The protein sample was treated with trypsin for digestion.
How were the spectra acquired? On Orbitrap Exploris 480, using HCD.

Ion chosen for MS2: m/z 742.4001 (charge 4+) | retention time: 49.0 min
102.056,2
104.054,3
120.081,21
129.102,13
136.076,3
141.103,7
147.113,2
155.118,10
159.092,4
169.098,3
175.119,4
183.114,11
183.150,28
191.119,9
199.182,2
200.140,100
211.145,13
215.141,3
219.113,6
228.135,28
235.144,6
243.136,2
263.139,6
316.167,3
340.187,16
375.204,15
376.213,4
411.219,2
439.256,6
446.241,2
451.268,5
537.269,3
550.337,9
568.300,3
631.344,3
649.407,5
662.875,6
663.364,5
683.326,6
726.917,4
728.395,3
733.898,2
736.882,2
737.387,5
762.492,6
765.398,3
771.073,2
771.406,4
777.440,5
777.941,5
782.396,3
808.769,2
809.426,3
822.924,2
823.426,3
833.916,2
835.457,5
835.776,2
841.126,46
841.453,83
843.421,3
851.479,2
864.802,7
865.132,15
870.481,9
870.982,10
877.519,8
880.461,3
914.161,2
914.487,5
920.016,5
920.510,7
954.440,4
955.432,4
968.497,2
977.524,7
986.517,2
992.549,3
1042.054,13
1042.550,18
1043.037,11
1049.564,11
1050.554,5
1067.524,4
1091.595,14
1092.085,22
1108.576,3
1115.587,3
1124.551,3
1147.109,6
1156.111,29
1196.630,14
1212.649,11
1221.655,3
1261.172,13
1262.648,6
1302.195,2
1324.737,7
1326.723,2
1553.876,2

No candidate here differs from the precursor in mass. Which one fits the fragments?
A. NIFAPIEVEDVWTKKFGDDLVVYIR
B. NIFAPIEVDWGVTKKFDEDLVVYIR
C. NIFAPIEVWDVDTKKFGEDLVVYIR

A - NIFAPIEVEDVWTKKFGDDLVVYIR. Ion matches (b and y): 30 for A, 19 for B and 19 for C.

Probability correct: 99%
Peaks accounted for: 175.119 -> y1 | 451.268 -> y3 | 550.337 -> y4 | 649.407 -> y5 | 762.492 -> y6 | 877.519 -> y7 | 439.256 -> y7(2+) | 992.549 -> y8 | 1049.564 -> y9 | 1196.630 -> y10 | 1324.737 -> y11 | 662.875 -> y11(2+) | 726.917 -> y12(2+) | 1553.876 -> y13 | 777.440 -> y13(2+) | 870.481 -> y14(2+) | 920.016 -> y15(2+) | 977.524 -> y16(2+) | 1042.054 -> y17(2+) | 1091.595 -> y18(2+) | 1156.111 -> y19(2+) | 771.073 -> y19(3+) | 1212.649 -> y20(2+) | 808.769 -> y20(3+) | 1261.172 -> y21(2+) | 841.126 -> y21(3+) | 864.802 -> y22(3+) | 228.135 -> b2 | 375.204 -> b3 | 446.241 -> b4 | 1147.109 -> y19-H2O(2+) | 200.140 -> a2 | 141.103 -> internal-AP-CO | 169.098 -> internal-AP | 183.150 -> internal-PI-CO | 191.119 -> internal-FA-CO | 211.145 -> internal-PI | 215.141 -> internal-IE-CO | 219.113 -> internal-FA | 235.144 -> internal-VY-CO | 243.136 -> internal-IE | 263.139 -> internal-VY | 316.167 -> internal-FAP | 340.187 -> internal-PIE | 568.300 -> internal-PIEVE | 683.326 -> internal-PIEVED | 102.056 -> imm. E | 120.081 -> imm. F | 136.076 -> imm. Y | 159.092 -> imm. W | 771.406 -> y19(3+) M+1 | 777.941 -> y13(2+) M+1 | 865.132 -> y22(3+) M+1 | 870.982 -> y14(2+) M+1 | 920.510 -> y15(2+) M+1 | 1042.550 -> y17(2+) M+1